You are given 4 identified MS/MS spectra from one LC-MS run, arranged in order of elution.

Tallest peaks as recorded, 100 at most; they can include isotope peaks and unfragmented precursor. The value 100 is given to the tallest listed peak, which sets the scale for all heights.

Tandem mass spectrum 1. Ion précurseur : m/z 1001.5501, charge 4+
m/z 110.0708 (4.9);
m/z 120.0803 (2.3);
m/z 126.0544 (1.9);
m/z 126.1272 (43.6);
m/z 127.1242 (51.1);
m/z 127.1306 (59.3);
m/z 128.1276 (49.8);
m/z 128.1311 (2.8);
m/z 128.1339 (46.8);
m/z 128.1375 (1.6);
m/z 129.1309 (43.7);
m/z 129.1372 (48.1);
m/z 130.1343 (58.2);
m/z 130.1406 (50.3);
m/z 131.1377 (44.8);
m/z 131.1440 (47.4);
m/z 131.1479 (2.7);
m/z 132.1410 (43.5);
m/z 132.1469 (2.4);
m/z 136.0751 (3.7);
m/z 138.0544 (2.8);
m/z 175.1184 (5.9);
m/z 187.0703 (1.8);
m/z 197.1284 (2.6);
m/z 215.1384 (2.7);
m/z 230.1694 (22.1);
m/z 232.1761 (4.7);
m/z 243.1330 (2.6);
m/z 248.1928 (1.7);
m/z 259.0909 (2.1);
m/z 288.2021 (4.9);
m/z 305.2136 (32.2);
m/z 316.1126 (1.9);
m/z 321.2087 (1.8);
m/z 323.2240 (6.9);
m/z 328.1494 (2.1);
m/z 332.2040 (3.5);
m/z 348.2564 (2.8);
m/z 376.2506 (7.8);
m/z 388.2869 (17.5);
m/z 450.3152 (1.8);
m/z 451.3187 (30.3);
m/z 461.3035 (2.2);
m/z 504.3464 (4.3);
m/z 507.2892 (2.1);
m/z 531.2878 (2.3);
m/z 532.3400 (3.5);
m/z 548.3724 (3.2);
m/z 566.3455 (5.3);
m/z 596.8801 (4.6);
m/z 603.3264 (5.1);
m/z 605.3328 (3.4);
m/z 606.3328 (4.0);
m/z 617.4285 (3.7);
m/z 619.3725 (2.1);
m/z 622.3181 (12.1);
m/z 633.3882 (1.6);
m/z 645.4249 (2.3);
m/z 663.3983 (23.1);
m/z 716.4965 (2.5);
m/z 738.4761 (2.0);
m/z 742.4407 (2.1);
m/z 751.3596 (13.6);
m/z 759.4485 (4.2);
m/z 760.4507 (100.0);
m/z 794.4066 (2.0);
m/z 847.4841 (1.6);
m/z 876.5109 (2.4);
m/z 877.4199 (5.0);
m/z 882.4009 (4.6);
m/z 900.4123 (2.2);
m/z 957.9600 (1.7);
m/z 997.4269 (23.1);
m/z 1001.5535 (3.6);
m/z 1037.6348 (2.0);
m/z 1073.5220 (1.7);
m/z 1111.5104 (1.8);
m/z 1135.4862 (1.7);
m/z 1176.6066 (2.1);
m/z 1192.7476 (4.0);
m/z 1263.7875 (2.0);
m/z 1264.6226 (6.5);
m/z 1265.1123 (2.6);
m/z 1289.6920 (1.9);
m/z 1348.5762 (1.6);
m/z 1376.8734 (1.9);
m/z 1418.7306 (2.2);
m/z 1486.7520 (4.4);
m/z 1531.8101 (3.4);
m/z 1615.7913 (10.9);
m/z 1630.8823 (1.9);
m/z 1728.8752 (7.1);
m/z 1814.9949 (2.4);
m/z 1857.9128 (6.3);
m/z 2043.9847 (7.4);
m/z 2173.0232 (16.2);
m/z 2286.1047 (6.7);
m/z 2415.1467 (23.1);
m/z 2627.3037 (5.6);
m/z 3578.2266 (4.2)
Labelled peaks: 451.3187 y_1 +K(tmtpro), 566.3455 y_2 +D, 663.3983 y_3 +P, 332.2040 y_3^2, 760.4507 y_4 +P, 1192.7476 y_5 +K(tmtpro), 596.8801 y_5^2, 1263.7875 y_6 +A, 1376.8734 y_7 +L, 738.4761 y_8^2 +V, 376.2506 b_1 +(tmtpro)-A, 507.2892 b_2 +M, 622.3181 b_3 +D, 751.3596 b_4 +E, 882.4009 b_5 +M, 997.4269 b_6 +N(deam), 1486.7520 b_8 +GK(tmtpro), 1615.7913 b_9 +E, 1728.8752 b_10 +I, 1857.9128 b_11 +E, 2043.9847 b_13 +GE, 2173.0232 b_14 +E, 2286.1047 b_15 +I, 2415.1467 b_16 +E, 1264.6226 b_17^2 +I, 2627.3037 b_18 +V, 742.4407 y_4-H2O, 348.2564 a_1, 1001.5535 parent^4, 187.0703 int EG, 215.1384 int EI-CO, 243.1330 int EI, 259.0909 int EE, 316.1126 int EGE, 504.3464 int AK(tmtpro), 617.4285 int LAK(tmtpro), 619.3725 int GK(tmtpro)E, 716.4965 int VLAK(tmtpro), 305.2136 cleaved tag, 126.1272 tag reporter, 127.1242 tag reporter, 127.1306 tag reporter, 128.1276 tag reporter, 128.1311 tag reporter, 128.1339 tag reporter, 128.1375 tag reporter, 129.1309 tag reporter, 129.1372 tag reporter, 130.1343 tag reporter, 130.1406 tag reporter, 131.1377 tag reporter, 131.1440 tag reporter, 131.1479 tag reporter, 132.1410 tag reporter, 132.1469 tag reporter
Plausible peptides:
1. (tmtpro)-AMDEMN(deam)GK(tmtpro)EIEGEEIEIVLAK(tmtpro)PPDK(tmtpro), probability 99%
Calculated monoisotopic mass: 4002.1687 Da; Backbone bonds with an ion: 22 of 24; Source protein: Heterogeneous nuclear ribonucleoprotein Q (Hnrnpr, Q8VHM5); Species: Mus musculus; Residues whose order the peaks leave open: G7-K8, G12-E13

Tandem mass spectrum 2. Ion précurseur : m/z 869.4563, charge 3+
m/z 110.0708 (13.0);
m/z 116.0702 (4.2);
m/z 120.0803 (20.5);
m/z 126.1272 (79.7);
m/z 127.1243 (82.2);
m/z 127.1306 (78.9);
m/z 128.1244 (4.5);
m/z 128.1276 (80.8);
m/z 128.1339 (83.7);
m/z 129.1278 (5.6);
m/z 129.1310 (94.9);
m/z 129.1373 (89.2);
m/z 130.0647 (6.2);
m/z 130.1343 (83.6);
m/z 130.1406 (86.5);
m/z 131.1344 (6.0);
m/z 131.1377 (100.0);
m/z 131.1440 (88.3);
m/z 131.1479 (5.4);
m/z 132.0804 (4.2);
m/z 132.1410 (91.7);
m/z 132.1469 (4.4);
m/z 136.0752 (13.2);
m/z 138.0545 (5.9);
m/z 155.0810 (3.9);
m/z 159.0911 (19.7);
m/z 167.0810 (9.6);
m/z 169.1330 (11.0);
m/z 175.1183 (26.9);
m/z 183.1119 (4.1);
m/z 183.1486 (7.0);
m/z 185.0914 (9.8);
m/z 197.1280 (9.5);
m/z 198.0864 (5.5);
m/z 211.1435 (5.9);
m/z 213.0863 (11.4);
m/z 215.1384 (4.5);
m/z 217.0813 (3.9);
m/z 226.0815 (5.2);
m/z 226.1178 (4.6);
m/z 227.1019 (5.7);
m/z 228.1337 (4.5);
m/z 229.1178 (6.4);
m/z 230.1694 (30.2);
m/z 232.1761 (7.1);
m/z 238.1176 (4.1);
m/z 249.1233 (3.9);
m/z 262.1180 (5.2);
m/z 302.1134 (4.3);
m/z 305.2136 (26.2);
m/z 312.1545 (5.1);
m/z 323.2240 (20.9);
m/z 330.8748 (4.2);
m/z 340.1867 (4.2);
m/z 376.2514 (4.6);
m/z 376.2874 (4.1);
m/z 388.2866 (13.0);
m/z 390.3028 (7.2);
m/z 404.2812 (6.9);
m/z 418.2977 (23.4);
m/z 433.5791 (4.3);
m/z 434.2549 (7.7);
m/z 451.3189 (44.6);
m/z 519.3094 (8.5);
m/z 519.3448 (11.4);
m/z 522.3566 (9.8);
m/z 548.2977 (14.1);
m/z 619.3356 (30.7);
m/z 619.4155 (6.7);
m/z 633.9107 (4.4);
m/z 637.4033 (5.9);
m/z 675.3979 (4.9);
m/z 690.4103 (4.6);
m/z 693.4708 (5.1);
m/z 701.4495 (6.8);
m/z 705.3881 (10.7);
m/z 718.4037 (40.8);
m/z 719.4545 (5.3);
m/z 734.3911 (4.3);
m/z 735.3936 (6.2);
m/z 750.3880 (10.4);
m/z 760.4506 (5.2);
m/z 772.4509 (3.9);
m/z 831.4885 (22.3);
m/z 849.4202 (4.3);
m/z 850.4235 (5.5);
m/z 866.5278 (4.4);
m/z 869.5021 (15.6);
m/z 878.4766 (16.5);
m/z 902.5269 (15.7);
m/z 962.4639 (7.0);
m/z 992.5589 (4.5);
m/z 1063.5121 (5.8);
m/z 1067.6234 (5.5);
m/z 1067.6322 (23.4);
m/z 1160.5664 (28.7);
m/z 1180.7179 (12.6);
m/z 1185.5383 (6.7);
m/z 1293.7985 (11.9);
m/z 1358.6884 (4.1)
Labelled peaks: 175.1183 y_1 +R, 734.3911 y_6, 849.4202 y_7 +D, 1063.5121 y_9 +VD, 1160.5664 y_10 +P, 548.2977 b_2 +(tmtpro)-NE, 619.3356 b_3 +A, 718.4037 b_4 +V, 831.4885 b_5 +L, 902.5269 b_6 +A, 690.4103 a_4, 312.1545 int PVD, 120.0803 imm. F, 159.0911 imm. W, 305.2136 cleaved tag, 126.1272 tag reporter, 127.1243 tag reporter, 127.1306 tag reporter, 128.1244 tag reporter, 128.1276 tag reporter, 128.1339 tag reporter, 129.1278 tag reporter, 129.1310 tag reporter, 129.1373 tag reporter, 130.1343 tag reporter, 130.1406 tag reporter, 131.1344 tag reporter, 131.1377 tag reporter, 131.1440 tag reporter, 131.1479 tag reporter, 132.1410 tag reporter, 132.1469 tag reporter, 735.3936 y_6 13C, 850.4235 y_7 13C
Plausible peptides:
1. (tmtpro)-NEAVLAWDQIPVDDQNGFIR isolated at M+2, probability 98%
Calculated monoisotopic mass: 2603.3305 Da; Backbone bonds with an ion: 10 of 19; Source protein: Interleukin-6 receptor subunit beta (Il6st, Q00560); Species: Mus musculus; Residues whose order the peaks leave open: N1-E2, W7-I10, V12-D13, Q15-I19

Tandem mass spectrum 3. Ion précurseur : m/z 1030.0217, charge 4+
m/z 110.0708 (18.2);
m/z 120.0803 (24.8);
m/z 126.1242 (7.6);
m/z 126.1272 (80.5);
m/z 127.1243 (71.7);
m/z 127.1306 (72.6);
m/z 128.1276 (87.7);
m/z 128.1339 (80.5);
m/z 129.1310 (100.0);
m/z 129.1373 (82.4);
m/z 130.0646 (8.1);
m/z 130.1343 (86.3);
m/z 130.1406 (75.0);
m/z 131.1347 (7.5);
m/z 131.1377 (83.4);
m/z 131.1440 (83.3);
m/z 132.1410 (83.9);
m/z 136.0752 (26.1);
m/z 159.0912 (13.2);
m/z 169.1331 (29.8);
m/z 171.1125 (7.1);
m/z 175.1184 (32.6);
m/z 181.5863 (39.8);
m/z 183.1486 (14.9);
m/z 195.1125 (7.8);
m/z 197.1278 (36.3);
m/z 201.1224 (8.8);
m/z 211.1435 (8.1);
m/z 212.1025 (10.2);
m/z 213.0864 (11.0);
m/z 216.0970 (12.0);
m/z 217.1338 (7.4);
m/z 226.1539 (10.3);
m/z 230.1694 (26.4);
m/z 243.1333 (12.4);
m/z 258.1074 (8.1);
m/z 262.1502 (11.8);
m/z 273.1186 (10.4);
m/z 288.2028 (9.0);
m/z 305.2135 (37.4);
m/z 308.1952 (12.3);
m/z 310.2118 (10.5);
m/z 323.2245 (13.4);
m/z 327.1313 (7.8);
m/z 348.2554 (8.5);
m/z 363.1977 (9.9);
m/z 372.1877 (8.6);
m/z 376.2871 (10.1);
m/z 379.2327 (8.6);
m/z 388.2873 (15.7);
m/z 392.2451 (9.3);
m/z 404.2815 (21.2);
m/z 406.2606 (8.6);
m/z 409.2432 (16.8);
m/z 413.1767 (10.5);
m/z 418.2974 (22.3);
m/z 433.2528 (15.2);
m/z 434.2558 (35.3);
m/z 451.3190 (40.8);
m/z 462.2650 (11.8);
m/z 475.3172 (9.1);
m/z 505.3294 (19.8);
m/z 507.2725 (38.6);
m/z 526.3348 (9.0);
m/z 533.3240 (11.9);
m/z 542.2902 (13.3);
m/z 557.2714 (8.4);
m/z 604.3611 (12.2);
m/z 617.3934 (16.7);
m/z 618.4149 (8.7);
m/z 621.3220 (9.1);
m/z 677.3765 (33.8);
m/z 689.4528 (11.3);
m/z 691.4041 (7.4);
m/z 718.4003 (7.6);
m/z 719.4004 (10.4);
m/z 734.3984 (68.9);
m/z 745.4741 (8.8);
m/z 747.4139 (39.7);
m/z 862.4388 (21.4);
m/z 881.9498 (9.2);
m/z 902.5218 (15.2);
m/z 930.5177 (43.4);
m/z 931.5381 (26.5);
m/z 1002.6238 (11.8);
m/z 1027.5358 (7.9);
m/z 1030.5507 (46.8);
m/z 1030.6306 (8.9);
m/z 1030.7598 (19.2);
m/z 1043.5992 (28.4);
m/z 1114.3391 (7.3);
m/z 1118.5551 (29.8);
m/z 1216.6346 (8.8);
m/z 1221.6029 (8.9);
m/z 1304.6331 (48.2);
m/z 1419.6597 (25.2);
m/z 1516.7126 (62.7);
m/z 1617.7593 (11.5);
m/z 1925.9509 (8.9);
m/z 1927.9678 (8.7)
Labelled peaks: 175.1184 y_1 +R, 288.2028 y_2 +L, 462.2650 y_4 +SS, 747.4139 y_6 +VW, 862.4388 y_7 +D, 1118.5551 y_10 +GAQ, 1304.6331 y_11 +W, 1419.6597 y_12 +D, 1516.7126 y_13 +P, 1617.7593 y_14 +T, 392.2451 b_1 +(tmtpro)-S, 507.2725 b_2 +N(deam), 677.3765 b_4 +GL, 734.3984 b_5 +G, 930.5177 b_7 +PV, 1043.5992 b_8 +L, 902.5218 a_7, 273.1186 int GNT, 308.1952 int PPI, 310.2118 int PVL, 372.1877 int LSGN, 409.2432 int PPIT, 557.2714 int PVISC(cam), 621.3220 int PPITPD, 136.0752 imm. Y, 159.0912 imm. W, 305.2135 cleaved tag, 126.1242 tag reporter, 126.1272 tag reporter, 127.1243 tag reporter, 127.1306 tag reporter, 128.1276 tag reporter, 128.1339 tag reporter, 129.1310 tag reporter, 129.1373 tag reporter, 130.1343 tag reporter, 130.1406 tag reporter, 131.1347 tag reporter, 131.1377 tag reporter, 131.1440 tag reporter, 132.1410 tag reporter
Plausible peptides:
1. (tmtpro)-SN(deam)GLGPVLSGNTAYPVISC(cam)PPITPDWGAQDVWSSLR, probability 90%
Calculated monoisotopic mass: 4116.0587 Da; Backbone bonds with an ion: 16 of 35; Source protein: Bifunctional phosphoribosylaminoimidazole carboxylase/phosphoribosylaminoimidazole succinocarboxamide synthetase (Paics, Q9DCL9); Species: Mus musculus; Residues whose order the peaks leave open: G3-L4, P6-V7, S9-I22, G27-Q29, V31-W32

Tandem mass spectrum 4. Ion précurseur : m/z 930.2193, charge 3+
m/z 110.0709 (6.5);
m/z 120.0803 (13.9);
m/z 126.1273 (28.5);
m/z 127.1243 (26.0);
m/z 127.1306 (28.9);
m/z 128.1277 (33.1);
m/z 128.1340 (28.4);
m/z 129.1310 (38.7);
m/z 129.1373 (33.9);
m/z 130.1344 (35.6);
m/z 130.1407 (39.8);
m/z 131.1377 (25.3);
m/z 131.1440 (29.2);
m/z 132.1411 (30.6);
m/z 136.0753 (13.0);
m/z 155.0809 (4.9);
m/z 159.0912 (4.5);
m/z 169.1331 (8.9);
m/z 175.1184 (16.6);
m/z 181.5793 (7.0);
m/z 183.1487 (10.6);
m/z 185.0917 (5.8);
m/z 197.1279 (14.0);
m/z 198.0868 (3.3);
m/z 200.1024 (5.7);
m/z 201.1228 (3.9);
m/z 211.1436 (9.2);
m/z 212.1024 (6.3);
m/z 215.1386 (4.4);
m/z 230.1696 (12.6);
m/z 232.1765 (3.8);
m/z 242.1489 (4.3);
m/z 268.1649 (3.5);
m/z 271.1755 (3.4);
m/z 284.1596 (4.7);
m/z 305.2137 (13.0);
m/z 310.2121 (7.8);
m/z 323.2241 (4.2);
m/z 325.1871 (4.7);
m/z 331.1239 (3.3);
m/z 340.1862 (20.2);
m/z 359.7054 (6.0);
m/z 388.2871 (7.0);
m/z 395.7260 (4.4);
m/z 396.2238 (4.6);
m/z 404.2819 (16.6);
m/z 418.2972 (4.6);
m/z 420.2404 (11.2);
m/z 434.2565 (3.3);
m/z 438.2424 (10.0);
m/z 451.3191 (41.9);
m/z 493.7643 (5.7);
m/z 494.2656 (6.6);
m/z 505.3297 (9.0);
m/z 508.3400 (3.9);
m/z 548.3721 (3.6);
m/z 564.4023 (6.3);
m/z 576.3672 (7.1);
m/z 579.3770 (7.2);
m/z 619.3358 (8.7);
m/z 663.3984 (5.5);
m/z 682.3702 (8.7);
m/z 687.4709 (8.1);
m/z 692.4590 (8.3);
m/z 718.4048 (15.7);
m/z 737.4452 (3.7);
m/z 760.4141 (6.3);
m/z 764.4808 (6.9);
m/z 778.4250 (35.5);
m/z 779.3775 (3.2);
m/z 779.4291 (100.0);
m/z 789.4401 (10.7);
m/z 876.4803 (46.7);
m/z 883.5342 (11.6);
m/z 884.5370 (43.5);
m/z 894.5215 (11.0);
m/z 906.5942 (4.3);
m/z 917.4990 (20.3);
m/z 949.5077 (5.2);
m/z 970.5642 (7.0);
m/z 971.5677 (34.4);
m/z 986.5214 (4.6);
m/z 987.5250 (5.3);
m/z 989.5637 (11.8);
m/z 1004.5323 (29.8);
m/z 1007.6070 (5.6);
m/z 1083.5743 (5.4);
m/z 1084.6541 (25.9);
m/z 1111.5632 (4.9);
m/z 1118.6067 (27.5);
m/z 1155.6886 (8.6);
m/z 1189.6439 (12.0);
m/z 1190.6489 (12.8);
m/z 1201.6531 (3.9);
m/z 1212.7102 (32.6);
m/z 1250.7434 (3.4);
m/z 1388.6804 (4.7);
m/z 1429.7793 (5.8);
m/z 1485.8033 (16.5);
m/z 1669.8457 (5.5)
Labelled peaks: 451.3191 y_1 +K(tmtpro), 579.3770 y_2 +Q, 692.4590 y_3 +L, 906.5942 y_5 +TL, 420.2404 b_1 +(tmtpro)-N(deam), 619.3358 b_3 +AQ, 718.4048 b_4 +V, 789.4401 b_5 +A, 917.4990 b_6 +Q, 1004.5323 b_7 +S, 986.5214 b_7-H2O, 1083.5743 b_8-H2O, 200.1024 int GAA, 284.1596 int SPV, 310.2121 int PVL, 305.2137 cleaved tag, 126.1273 tag reporter, 127.1243 tag reporter, 127.1306 tag reporter, 128.1277 tag reporter, 128.1340 tag reporter, 129.1310 tag reporter, 129.1373 tag reporter, 130.1344 tag reporter, 130.1407 tag reporter, 131.1377 tag reporter, 131.1440 tag reporter, 132.1411 tag reporter, 987.5250 b_7-H2O 13C
Plausible peptides:
1. (tmtpro)-N(deam)AQVAQSPVLLLGGAASTLLQK(tmtpro), probability 99%
Calculated monoisotopic mass: 2787.6355 Da; Backbone bonds with an ion: 10 of 21; Source protein: 2-hydroxyacyl-CoA lyase 2 (Ilvbl, Q8BU33); Species: Mus musculus; Residues whose order the peaks leave open: A2-Q3, P8-S17, T18-L19

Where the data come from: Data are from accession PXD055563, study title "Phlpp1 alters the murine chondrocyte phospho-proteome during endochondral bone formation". The origin of the sample is Mus musculus. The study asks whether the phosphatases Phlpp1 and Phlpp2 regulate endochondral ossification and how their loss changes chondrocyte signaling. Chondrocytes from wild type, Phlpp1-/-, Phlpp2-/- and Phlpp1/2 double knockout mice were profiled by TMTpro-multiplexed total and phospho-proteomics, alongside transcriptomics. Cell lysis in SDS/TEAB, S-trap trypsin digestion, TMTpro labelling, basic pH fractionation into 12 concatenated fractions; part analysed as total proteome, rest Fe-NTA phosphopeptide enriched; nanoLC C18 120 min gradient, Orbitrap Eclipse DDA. Conditions of this sample: material: chondrocytes; extract: total protein (unenriched); fraction: 09. The digestion used trypsin.